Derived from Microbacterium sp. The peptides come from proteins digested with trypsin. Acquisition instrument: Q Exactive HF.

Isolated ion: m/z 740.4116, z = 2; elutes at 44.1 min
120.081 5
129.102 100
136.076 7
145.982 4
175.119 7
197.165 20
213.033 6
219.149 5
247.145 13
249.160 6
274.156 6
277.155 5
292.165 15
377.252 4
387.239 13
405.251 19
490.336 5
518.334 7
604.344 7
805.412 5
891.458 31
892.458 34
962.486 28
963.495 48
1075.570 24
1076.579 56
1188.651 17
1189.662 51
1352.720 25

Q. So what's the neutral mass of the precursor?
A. 1478.809 Da, from (m/z − 1.00728) × 2.

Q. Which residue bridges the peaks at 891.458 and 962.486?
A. That is a gap of 71.028, so it matches alanine (A) (residue mass 71.037).

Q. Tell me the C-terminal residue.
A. The residue is arginine (R).

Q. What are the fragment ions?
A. 175.119 y1 | 604.344 y5 | 891.458 y8 | 962.486 y9 | 1075.570 y10 | 1188.651 y11 | 292.165 b2 | 405.251 b3 | 518.334 b4 | 274.156 b2-H2O | 387.239 b3-H2O | 377.252 a3 | 490.336 a4 | 136.076 Y immonium | 892.458 y8 iso1

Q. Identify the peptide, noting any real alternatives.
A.
1. KYILASAEQSLTR: fairly confident, 85%
2. KYLLASAEQSLTR: doubtful, 10%
Mass alone cannot separate the I and L versions.

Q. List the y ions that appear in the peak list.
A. y1, y5, y8, y9, y10 and y11.